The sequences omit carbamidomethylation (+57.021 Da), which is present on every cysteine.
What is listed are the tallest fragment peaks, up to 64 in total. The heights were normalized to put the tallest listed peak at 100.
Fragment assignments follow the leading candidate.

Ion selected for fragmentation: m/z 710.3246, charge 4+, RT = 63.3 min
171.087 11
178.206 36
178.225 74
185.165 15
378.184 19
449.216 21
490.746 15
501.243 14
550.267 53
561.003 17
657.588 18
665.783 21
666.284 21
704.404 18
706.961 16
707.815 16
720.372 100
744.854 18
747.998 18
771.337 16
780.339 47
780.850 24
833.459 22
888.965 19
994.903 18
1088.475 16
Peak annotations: 378.184 (y3), 449.216 (y4), 550.267 (y5), 665.783 (b9++), 666.284 (b9++ isotope), 720.372 (y7), 771.337 (b11-H2O++), 780.339 (b11++), 833.459 (y8), 994.903 (b15-NH3++), 1088.475 (b17++)
Matches: {"PK(gg)HCQYTWDTQMNSNLGITAACK": "90%"}
Theoretical neutral mass: 2837.2684 Da; Precursor mass error: +0.3 ppm; Share of listed intensity explained: 52%; Backbone bonds with an ion: 8 of 22; Species: Homo sapiens; Precursor neutral mass: 2837.269 Da; Order not shown by the fragments: P1-D9, T10-Q11, M12-N15, A21-K23

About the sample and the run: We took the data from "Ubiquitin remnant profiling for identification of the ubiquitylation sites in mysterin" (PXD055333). Source species: Homo sapiens. Sample details: strain: HEK293T; material: cells; extract: K-ε-GG ubiquitin remnant peptide enrichment. Protein digestion was performed with trypsin. Note that the data were acquired on Orbitrap Fusion Lumos with HCD fragmentation.